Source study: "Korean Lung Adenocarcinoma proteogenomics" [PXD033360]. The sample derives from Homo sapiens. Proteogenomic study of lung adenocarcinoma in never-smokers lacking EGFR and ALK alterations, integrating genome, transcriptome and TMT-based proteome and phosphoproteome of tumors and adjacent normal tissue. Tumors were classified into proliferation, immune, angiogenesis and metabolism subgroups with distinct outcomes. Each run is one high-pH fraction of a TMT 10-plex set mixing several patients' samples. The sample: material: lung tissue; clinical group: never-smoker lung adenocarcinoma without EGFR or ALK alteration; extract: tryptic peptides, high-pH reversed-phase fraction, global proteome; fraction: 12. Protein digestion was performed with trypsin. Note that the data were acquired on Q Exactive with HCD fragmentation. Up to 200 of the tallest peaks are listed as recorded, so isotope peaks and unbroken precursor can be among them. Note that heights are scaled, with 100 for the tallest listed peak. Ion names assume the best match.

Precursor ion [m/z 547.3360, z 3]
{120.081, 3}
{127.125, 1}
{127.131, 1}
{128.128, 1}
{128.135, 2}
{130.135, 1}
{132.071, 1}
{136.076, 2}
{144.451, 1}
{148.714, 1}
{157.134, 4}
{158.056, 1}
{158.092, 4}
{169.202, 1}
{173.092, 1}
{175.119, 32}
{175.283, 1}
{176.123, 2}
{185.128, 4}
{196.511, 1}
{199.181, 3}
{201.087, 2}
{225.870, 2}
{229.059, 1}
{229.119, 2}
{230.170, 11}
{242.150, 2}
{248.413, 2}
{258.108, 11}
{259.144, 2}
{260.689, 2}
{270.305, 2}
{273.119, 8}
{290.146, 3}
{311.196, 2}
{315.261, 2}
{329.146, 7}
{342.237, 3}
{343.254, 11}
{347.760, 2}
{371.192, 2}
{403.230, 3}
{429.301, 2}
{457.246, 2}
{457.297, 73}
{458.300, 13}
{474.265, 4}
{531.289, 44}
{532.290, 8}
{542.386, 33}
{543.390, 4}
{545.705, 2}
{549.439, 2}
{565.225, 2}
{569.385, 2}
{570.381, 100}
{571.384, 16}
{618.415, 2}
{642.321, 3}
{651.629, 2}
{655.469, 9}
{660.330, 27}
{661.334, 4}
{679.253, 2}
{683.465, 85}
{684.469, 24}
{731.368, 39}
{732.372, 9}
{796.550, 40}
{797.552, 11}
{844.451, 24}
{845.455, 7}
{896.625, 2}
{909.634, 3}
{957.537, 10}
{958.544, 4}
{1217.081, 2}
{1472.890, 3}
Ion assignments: 175.12 (y1 +R) | 290.15 (y2 +D) | 403.23 (y3 +I) | 474.27 (y4 +A) | 531.29 (y5 +G) | 660.33 (y6 +E) | 731.37 (y7 +A) | 844.45 (y8 +I) | 957.54 (y9 +I) | 343.25 (b1 +[TMT6plex]-L) | 457.30 (b2 +N) | 570.38 (b3 +I) | 683.47 (b4 +I) | 796.55 (b5 +I) | 909.63 (b6 +I) | 158.09 (y1-NH3) | 273.12 (y2-NH3) | 642.32 (y6-H2O) | 315.26 (a1) | 429.30 (a2) | 542.39 (a3) | 655.47 (a4) | 157.13 (internal IA-CO) | 173.09 (internal AE-CO) | 185.13 (internal IA) | 201.09 (internal AE) | 229.12 (internal ID) | 242.15 (internal GAI) | 258.11 (internal AEG) | 329.15 (internal AEGA) | 371.19 (internal IAEG) | 230.17 (tag ion) | 127.13 (tag reporter) | 127.13 (tag reporter) | 128.13 (tag reporter) | 128.14 (tag reporter) | 130.14 (tag reporter) | 176.12 (y1 M+1) | 458.30 (b2 M+1) | 532.29 (y5 M+1) | 543.39 (a3 M+1) | 571.38 (b3 M+1) | 661.33 (y6 M+1) | 684.47 (b4 M+1) | 732.37 (y7 M+1) | 797.55 (b5 M+1) | 845.46 (y8 M+1) | 958.54 (y9 M+1)
Proposed peptide: [TMT6plex]-LNIIIIAEGAIDR (very high)
Formula: C71[13C]4H131N18[15N]O21; Precursor mass error: -0.6 ppm; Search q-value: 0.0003; Source protein: ATP-dependent 6-phosphofructokinase, liver type (PFKL, P17858); Location: 257-269; Observed mass: 1638.986 Da; Order not shown by the fragments: none